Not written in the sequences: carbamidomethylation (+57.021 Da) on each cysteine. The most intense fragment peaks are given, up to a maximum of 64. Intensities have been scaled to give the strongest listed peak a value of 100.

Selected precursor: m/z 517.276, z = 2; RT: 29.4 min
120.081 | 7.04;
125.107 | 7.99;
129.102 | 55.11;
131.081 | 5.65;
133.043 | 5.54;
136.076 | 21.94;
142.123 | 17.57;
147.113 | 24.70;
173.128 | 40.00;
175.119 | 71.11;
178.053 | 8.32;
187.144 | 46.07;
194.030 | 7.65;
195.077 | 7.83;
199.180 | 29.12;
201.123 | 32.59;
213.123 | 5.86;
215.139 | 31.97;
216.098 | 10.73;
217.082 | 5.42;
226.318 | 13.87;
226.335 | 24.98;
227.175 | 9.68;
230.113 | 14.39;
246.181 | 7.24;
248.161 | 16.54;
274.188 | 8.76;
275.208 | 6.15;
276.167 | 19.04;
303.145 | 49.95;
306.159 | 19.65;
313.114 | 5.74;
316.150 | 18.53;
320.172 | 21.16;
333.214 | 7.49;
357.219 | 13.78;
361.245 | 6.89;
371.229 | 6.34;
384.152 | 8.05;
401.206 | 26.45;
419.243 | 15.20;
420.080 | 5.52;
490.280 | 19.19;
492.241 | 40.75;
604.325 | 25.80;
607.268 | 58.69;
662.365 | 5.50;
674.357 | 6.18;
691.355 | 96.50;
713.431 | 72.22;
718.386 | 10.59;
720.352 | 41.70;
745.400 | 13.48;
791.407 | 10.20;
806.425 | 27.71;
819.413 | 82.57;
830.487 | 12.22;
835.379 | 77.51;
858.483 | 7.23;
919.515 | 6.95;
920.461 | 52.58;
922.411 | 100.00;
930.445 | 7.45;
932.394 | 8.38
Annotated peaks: 175.119 y(1), 306.159 y(2), 419.243 y(3), 490.280 y(4), 604.325 y(5), 691.355 y(6), 819.413 y(7), 920.461 y(8), 215.139 b(2), 401.206 y(7)-H2O 2+, 187.144 a(2)
Suggested sequence: ITQSNAIMR
Confidence: very strong
PTMs: none; Formula: C42H76N14O14S; Monoisotopic mass: 1032.5386 Da; Intensity explained: 31%; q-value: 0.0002; Precursor neutral mass: 1032.537 Da; Order not shown by the fragments: none
Apparently also in the isolation window: LSDLDSETR [z=2] - 201.123 b(2), 276.167 y(2), 316.150 b(3), 492.241 y(4), 607.268 y(5), 720.352 y(6), 835.379 y(7), 922.411 y(8)

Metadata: Derived from Rattus norvegicus. The sample: strain: Brown Norway; material: visual cortex. Digestion of the proteins employed trypsin. Source instrument: Orbitrap Exploris 480.